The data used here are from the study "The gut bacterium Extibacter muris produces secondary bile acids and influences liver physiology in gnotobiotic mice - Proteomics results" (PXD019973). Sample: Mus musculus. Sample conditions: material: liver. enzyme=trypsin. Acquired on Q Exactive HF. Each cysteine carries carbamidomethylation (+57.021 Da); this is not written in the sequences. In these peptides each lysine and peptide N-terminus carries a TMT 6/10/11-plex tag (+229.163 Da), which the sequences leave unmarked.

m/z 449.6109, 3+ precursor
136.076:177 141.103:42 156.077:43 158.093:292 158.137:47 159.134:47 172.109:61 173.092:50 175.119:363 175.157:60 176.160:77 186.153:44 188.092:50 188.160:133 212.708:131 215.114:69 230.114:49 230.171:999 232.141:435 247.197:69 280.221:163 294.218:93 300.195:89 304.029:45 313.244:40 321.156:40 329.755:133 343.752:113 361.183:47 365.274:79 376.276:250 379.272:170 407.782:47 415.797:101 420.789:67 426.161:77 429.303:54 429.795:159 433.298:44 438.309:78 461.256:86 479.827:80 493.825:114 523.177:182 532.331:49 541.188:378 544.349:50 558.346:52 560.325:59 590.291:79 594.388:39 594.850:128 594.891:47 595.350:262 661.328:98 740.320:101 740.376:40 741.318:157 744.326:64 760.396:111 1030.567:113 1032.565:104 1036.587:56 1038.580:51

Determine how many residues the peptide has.
It has 8 residues.

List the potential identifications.
KVATQEGR, very strong

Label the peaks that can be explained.
158.093 y1-17
175.119 y1
215.114 y2-17
230.171 cleaved tag
232.141 y2
294.218 b1^2
343.752 b2^2
361.183 y3
379.272 b3^2
420.789 b4-18^2
429.795 b4^2
493.825 b5^2
558.346 b6^2
590.291 y5
661.328 y6
760.396 y7

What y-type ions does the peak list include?
y1, y2, y3, y5, y6 and y7.